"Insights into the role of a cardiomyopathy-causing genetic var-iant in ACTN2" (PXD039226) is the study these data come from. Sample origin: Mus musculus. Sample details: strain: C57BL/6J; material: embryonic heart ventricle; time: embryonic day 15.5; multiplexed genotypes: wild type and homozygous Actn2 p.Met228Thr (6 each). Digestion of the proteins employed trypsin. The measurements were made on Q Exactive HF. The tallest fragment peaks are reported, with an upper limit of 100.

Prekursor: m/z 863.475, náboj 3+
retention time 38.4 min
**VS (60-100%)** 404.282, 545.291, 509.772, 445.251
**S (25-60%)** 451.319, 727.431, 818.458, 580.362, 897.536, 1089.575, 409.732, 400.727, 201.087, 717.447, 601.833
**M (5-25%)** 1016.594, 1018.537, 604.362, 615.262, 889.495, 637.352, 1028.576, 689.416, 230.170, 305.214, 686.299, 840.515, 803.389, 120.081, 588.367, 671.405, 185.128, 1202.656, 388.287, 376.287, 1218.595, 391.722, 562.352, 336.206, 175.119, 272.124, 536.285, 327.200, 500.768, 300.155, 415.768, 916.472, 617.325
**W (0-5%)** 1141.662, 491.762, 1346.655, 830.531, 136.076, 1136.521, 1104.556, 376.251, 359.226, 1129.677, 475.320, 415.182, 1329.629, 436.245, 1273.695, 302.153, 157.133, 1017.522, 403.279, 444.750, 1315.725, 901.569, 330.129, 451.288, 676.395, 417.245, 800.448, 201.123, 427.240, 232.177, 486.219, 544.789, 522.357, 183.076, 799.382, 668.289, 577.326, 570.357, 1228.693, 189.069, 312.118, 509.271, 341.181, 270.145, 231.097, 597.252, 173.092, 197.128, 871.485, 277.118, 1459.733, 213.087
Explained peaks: y(1) +K(tmtpro) (451.319); y(2) +E (580.362); y(3) +F (727.431); y(4) +L (840.515); y(5) +G (897.536); y(6) +M (1028.576); y(7) +L (1141.662); y(8) +S (1228.693); y(9) +S (1315.725); b(1) +(tmtpro)-V (404.282); b(3) +PS (588.367); b(4) +T (689.416); b(5) +E (818.458); b(6) +A (889.495); b(7) +E (1018.537); b(8) +A (1089.575); b(9) +L (1202.656); b(10) +A (1273.695); y(2)-H2O (562.352); b(3)-H2O (570.357); b(4)-H2O (671.405); b(5)-H2O (800.448); b(6)-H2O (871.485); a(1) (376.287); int. AL-CO (157.133); int. EA-CO (173.092); int. EA-H2O (183.076); int. AL (185.128); int. MG (189.069); int. EA (201.087); int. SL (201.123); int. TE-H2O (213.087); int. TE (231.097); int. AEA (272.124); int. FE (277.118); int. LMG (302.153); int. EAE-H2O (312.118); int. EAE (330.129); int. PSTE (415.182); int. PSTEA (486.219); int. PSTEAE (615.262); Imm-F (120.081); tag ion (305.214)
Assignment: (tmtpro)-VPSTEAEALASSLMGLFEK(tmtpro) - high, 99%
PTMs: a TMTpro tag on the N-terminus and a TMTpro tag on K19
Backbone bonds with an ion: 17 of 18
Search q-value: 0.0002
Protein's organism: Mus musculus
Measured neutral mass: 2587.403 Da